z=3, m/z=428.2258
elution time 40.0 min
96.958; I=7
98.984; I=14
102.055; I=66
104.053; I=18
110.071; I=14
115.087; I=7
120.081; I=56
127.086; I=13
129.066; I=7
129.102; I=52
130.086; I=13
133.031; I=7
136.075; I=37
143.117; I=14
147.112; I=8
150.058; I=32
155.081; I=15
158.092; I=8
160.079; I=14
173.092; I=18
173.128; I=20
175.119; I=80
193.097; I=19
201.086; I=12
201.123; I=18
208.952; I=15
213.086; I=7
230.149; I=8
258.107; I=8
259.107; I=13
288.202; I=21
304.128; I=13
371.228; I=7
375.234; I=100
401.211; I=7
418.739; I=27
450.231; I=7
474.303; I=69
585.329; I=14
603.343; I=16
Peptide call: (+57.02)-TKYETEVSLR
Reliability: outside chance
Runners-up: TKYE(+57.02)TEVSLR (outside chance); TK(+57.02)YETEVSLR (outside chance)
Localization is not certain.
Measured neutral mass: 1281.656 Da
Peak labels for the first candidate: E immonium (102.06); Y immonium (136.08); y1-NH3 (158.09); y1 (175.12); y2 (288.20); y3 (375.23); b3 (450.23); y4 (474.30); y5-H2O (585.33); y5 (603.34)

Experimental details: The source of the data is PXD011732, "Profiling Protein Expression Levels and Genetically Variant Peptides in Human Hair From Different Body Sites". Organism: Homo sapiens. For digestion, trypsin was used. Instrument = Q Exactive; fragmentation = HCD.